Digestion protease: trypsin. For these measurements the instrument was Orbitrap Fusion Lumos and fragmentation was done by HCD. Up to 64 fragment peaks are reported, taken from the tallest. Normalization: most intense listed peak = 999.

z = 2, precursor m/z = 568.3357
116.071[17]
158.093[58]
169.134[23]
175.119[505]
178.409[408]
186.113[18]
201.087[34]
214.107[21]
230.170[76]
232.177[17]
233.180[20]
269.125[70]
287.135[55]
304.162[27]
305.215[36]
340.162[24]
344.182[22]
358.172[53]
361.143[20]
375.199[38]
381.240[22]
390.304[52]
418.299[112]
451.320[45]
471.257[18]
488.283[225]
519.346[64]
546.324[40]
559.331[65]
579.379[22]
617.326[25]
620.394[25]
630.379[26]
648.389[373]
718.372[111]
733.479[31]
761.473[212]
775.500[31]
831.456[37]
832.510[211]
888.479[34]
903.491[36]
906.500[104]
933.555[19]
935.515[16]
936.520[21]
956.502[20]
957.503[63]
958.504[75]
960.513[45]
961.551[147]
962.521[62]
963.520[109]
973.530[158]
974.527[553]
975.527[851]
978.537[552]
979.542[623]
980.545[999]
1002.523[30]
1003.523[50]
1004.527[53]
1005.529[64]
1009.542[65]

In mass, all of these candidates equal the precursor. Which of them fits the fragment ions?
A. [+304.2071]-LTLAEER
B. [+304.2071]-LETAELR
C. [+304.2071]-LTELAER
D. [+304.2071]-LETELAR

C, which is [+304.2071]-LTELAER.

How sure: 0.99
Peak assignments: 175.119 -> y1, 304.162 -> y2, 375.199 -> y3, 488.283 -> y4, 617.326 -> y5, 718.372 -> y6, 418.299 -> b1, 519.346 -> b2, 648.389 -> b3, 761.473 -> b4, 832.510 -> b5, 961.551 -> b6, 158.093 -> y1-NH3, 287.135 -> y2-NH3, 358.172 -> y3-NH3, 471.257 -> y4-NH3, 630.379 -> b3-H2O, 390.304 -> a1, 620.394 -> a3, 733.479 -> a4, 933.555 -> a6, 559.331 -> precursor-H2O++, 344.182 -> TEL internal, 305.215 -> whole tag